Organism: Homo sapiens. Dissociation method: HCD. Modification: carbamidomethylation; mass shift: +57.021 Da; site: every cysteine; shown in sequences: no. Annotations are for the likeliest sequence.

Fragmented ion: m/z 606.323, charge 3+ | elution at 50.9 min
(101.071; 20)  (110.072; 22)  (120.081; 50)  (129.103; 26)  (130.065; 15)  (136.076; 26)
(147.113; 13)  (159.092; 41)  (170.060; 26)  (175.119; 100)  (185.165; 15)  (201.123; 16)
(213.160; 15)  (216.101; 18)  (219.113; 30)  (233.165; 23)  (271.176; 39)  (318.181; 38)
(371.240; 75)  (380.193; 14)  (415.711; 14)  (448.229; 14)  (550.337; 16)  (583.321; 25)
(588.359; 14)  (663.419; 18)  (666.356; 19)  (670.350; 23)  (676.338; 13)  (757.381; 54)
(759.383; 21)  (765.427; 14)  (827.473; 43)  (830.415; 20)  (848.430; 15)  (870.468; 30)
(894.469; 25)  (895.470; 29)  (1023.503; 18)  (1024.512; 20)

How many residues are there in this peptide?
Number of residues: 17.

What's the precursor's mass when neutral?
The neutral mass is 1815.947 Da, from (m/z − 1.00728) × 3.

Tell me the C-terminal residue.
Arginine [R].

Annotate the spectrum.
y1 at 175.119, y3 at 371.240, y5 at 583.321, y6 at 670.350, y7 at 757.381, y8 at 870.468, b4 at 448.229, b6 at 676.338, b8 at 848.430, b13 2+ at 666.356, b7-H2O at 759.383, b7-H2O 2+ at 380.193, b8-H2O at 830.415, b8-H2O 2+ at 415.711, int. VI-CO at 185.165, int. IS at 201.123, int. VI at 213.160, immonium H at 110.072

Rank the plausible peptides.
[+43.0058]-HPAVVETAVISSPDPVR 0.99